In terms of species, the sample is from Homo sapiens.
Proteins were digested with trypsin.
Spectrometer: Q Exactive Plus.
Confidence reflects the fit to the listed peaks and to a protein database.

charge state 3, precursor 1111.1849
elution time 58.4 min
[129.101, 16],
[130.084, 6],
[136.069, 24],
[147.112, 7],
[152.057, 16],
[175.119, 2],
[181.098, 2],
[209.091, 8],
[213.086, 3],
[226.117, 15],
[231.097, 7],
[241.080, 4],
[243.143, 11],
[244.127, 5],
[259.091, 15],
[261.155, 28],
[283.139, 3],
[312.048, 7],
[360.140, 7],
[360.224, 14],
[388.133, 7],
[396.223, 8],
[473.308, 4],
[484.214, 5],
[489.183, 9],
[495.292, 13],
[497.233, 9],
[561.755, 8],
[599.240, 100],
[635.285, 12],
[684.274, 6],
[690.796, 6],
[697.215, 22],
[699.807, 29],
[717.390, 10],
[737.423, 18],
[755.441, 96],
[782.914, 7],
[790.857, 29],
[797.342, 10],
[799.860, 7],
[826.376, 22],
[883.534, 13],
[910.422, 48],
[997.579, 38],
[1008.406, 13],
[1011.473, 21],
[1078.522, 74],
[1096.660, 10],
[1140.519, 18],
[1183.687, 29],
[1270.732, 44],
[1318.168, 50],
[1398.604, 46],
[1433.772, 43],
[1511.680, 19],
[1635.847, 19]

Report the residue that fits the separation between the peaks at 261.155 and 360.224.
The gap comes to 99.069. The residue that fits is valine (V), residue mass 99.068.

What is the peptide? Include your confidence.
1) S(ph)REEDPTLTEEEISAMYSSVNKPGQLVNK (confidence 99%)

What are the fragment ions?
b5-98 (599.240), y7 (755.441), precursor-98^3 (1078.522), y24^2 (1318.168), b8-98 (910.422), b12-98 (1398.604), y12 (1270.732), y13 (1433.772), y9 (997.579), b12-98^2 (699.807), y11 (1183.687), y2 (261.155), b5 (697.215), b9-98 (1011.473), b13-98 (1511.680), y15 (1635.847), b10-98 (1140.519), y1-18 (129.101), int. EE (259.091), y3 (360.224), b8 (1008.406), int. PGQLV (495.292), y8 (883.534), b11-98^2 (635.285), y2-18 (243.143), b7-98 (797.342), y10 (1096.660), y13^2 (717.390), int. TEEE (489.183), int. PGQL (396.223), int. TEE (360.140), y14^2 (782.914), int. EEE (388.133), b14-98^2 (799.860), int. TE (231.097), y1 (147.112), b11^2 (684.274), y1-17 (130.084), y2-17 (244.127), b4-98 (484.214), int. EE-18 (241.080), y4 (473.308), int. DP (213.086), int. PGQ (283.139)

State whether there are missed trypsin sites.
1 left uncut: after R2.

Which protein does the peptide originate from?
Phosphoprotein associated with glycosphingolipid-enriched microdomains 1 (PAG1, Q9NWQ8), residues 301 to 329.

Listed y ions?
y1, y2, y3, y4, y7, y8, y9, y10, y11, y12, y13, y14, y15 and y24.

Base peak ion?
The ion b5-98 accounts for m/z 599.240: the first 5 residues (SREED), charge 1+ after loss of phosphoric acid.